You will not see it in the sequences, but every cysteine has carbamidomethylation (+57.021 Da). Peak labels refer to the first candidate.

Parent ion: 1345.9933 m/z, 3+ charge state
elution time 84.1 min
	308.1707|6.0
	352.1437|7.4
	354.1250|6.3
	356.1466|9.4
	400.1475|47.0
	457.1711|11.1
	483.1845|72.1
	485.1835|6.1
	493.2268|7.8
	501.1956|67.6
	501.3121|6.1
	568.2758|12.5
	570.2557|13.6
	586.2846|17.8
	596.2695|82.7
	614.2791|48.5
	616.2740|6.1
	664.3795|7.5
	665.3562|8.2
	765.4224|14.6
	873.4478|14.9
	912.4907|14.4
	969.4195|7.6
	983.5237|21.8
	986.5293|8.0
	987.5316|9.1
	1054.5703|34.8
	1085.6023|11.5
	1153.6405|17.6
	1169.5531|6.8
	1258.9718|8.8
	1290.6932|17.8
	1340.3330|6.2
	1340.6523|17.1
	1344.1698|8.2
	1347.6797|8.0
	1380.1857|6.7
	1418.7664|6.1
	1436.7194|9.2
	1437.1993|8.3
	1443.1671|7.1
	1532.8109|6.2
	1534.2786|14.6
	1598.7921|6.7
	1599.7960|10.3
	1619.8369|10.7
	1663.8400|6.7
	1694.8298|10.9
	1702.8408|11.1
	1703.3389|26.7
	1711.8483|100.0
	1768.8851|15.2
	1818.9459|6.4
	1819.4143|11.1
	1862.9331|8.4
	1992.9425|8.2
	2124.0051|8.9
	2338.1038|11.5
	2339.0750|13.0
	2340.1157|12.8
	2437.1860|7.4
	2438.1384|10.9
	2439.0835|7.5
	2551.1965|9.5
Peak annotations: 308.1707 internal-HVA; 356.1466 internal-PEE; 400.1475 b3; 483.1845 b4-H2O; 501.1956 b4; 501.3121 y4; 586.2846 a5; 596.2695 b5-H2O; 614.2791 b5; 664.3795 y5; 665.3562 internal-PEEPVL; 765.4224 y6; 912.4907 y7; 969.4195 b8; 983.5237 y8; 1054.5703 y9; 1153.6405 y10; 1169.5531 y20 2+; 1290.6932 y11; 1340.3330 precursor-NH3 3+; 1344.1698 y23 2+; 1418.7664 y12; 1532.8109 y13; 1534.2786 y27 2+; 1598.7921 y28 2+; 1599.7960 b14; 1619.8369 y14; 1702.8408 y30-H2O 2+; 1703.3389 y30-NH3 2+; 1711.8483 y30 2+; 1862.9331 y16; 2338.1038 y20; 2437.1860 y21
Proposed peptides:
  MMHTIPEEPVLAHIVSQMENESNQHVAAFTYNVLR: 0.99
Modifications: none
Chemical formula: C176H275N49O54S3
Monoisotopic mass: 4034.9441 Da
Error: +3.5 ppm
Cleavages seen: 20 of 34
Observed mass: 4034.958 Da

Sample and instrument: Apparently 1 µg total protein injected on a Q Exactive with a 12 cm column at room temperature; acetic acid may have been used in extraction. Peptides were generated by digestion with trypsin. The spectra were recorded with HCD fragmentation.